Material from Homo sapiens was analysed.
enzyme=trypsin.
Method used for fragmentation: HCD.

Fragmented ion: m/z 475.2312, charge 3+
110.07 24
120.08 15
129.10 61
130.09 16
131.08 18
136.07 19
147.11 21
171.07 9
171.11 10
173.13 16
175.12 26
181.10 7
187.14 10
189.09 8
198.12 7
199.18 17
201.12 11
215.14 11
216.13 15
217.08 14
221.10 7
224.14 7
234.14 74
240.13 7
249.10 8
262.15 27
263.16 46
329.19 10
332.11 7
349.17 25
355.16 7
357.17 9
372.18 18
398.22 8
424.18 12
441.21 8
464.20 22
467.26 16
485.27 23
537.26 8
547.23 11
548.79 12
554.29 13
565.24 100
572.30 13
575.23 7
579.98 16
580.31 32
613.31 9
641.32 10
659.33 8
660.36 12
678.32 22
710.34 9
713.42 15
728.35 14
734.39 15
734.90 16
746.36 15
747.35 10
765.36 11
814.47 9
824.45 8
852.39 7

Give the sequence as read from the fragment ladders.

With a charge of 3+, the precursor at m/z 475.2312 amounts to 1422.672 Da as a neutral molecule.

y ladder (C-terminus first), start = water + proton (19.018):
y1 147.11: +128.09 = K
y2 234.14: +87.03 = S
y3 349.17: +115.03 = D
y4 464.20: +115.03 = D
y5 565.24: +101.04 = T
y6 678.32: +113.08 = L/I
y8 852.39: +174.07 = a gap consistent with S + S
Difference between MH+ and the last y ion: 571.29 = an open gap

b ladder, starting at 1.007 for a proton, read from the N-terminus:
b(n) 372.18: +371.17 = an open gap
b(n) 485.27: +113.09 = L/I
b(n) 572.30: +87.03 = S
b(n) 659.33: +87.03 = S
b(n) 746.36: +87.03 = S

Result: <gap 371.17>LSSSLTDDSK, incomplete where a mass is shown. L = Leu or Ile.

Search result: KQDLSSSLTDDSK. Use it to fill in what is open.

KQD weighs 371.180, for the gap of 371.17.
Whole peptide: calculated 1422.684 Da, measured 1422.672.

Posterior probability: 99%
Peak annotations: 129.10 [y1-H2O+]; 130.09 [y1-NH3+]; 147.11 [y1+]; 173.13 [int LS-CO]; 187.14 [int LT-CO]; 189.09 [int TD-CO]; 201.12 [int LS]; 215.14 [int LT]; 216.13 [y2-H2O+]; 217.08 [int TD]; 234.14 [y2+]; 240.13 [b2-NH3+]; 332.11 [int TDD]; 349.17 [y3+]; 355.16 [b3-NH3+]; 357.17 [int QDL]; 372.18 [b3+]; 464.20 [y4+]; 485.27 [b4+]; 547.23 [y5-H2O+]; 554.29 [b5-H2O+]; 565.24 [y5+]; 572.30 [b5+]; 641.32 [b6-H2O+]; 659.33 [b6+]; 678.32 [y6+]; 728.35 [b7-H2O+]; 746.36 [b7+]; 852.39 [y8+]